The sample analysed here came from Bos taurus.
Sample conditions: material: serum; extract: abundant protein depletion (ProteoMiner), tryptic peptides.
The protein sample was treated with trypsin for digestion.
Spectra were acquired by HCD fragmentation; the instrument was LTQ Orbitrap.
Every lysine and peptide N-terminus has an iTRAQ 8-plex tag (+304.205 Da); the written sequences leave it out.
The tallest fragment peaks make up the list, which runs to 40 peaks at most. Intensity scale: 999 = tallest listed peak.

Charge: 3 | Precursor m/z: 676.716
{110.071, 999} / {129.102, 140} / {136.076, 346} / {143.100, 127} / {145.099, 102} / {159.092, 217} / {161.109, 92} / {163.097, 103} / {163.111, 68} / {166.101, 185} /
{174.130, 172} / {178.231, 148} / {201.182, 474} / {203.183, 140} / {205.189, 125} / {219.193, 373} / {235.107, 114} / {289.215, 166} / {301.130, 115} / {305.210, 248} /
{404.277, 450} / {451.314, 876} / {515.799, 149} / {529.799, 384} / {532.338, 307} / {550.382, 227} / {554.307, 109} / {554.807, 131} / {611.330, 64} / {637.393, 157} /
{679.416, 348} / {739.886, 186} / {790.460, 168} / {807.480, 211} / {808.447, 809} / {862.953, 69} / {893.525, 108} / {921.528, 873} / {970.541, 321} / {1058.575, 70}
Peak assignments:
451.314 → y1 +K
550.382 → y2 +V
807.480 → y4 +QE
970.541 → y5 +Y
554.307 → y6++ +H
404.277 → b1 +V
532.338 → b2 +Q
679.416 → b3 +F
808.447 → b4 +E
921.528 → b5 +L
1058.575 → b6 +H
529.799 → b6++
611.330 → b7++ +Y
739.886 → b9++ +QE
790.460 → y4-NH3
301.130 → internal-HY
110.071 → Imm-H
136.076 → Imm-Y
305.210 → whole tag
554.807 → y6++ M+1
Shortlist: {"VQFELHYQEVK": "very high"}
PTMs: only the fixed ones; Elemental formula: C80[13C]14H146N22[15N]2O25; Calculated monoisotopic mass: 2027.1301 Da; Intensity explained: 69%; Cleavages seen: 9 of 10; Measured neutral mass: 2027.126 Da